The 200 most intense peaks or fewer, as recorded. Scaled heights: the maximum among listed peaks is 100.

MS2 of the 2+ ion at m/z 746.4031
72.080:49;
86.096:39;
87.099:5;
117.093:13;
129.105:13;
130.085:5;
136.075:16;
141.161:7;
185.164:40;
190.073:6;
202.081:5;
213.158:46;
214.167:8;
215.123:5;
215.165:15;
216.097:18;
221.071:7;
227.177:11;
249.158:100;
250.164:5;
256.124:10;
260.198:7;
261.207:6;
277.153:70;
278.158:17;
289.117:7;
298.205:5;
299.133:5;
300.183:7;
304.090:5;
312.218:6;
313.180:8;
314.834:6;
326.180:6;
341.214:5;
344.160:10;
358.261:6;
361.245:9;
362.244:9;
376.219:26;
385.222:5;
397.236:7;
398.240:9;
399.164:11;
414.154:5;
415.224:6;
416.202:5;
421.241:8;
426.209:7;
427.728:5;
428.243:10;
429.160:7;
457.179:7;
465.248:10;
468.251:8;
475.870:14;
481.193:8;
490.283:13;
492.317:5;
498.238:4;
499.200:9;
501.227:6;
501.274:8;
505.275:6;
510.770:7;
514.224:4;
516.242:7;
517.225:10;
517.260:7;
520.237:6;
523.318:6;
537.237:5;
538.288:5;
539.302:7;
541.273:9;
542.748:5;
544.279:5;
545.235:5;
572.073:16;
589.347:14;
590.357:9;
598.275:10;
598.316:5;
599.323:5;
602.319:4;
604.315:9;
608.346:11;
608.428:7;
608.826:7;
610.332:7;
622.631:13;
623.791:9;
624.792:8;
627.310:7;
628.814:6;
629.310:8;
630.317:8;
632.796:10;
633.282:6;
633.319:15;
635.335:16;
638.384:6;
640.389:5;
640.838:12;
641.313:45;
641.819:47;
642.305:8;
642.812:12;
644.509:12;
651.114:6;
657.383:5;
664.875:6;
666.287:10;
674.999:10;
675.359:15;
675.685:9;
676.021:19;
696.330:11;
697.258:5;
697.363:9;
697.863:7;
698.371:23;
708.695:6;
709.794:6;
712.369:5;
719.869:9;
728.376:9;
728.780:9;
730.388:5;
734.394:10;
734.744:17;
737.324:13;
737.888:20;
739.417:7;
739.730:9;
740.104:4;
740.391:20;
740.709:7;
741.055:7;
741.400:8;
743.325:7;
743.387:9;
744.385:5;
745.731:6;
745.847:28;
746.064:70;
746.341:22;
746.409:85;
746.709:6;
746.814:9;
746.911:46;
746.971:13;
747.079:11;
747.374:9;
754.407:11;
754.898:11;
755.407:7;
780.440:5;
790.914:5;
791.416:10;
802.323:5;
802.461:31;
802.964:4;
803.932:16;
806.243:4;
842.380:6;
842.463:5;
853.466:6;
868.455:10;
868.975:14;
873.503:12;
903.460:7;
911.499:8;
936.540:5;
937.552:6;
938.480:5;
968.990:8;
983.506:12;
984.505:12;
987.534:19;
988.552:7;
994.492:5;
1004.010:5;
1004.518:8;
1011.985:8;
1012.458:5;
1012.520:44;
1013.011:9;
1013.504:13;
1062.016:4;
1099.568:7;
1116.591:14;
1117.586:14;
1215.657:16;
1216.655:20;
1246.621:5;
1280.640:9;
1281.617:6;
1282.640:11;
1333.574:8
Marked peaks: 260.198 y2 | 361.245 y3 | 490.283 y4 | 589.347 y5 | 802.461 y7 | 873.503 y8 | 987.534 y9 | 1116.591 y10 | 1215.657 y11 | 664.875 y12²⁺ | 277.153 b2 | 376.219 b3 | 903.460 b8 | 130.085 y1-NH3 | 428.243 y8-H2O²⁺ | 1099.568 y10-NH3 | 984.505 b9-H2O | 249.158 a2 | 737.888 precursor-NH3²⁺ | 72.080 imm(V) | 86.096 imm(L/I) | 136.075 imm(Y) | 87.099 imm(L/I)+i | 278.158 b2+i | 1117.586 y10+i | 1216.655 y11+i
Match: YIVENANVVETIK - strong, 90%
Calculated mass: 1490.7981 Da
Mass error: -4.3 ppm
Intensity explained: 24%

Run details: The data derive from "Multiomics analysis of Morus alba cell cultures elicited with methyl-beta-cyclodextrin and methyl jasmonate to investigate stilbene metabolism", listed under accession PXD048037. The sample is from Morus alba. Sample details: material: suspension culture cells; extract: total protein, phenol extraction, tryptic digest; time: 48 h. Protease used: trypsin. Precursors were fragmented using CID; instrument: 6550 iFunnel Q-TOF LC/MS.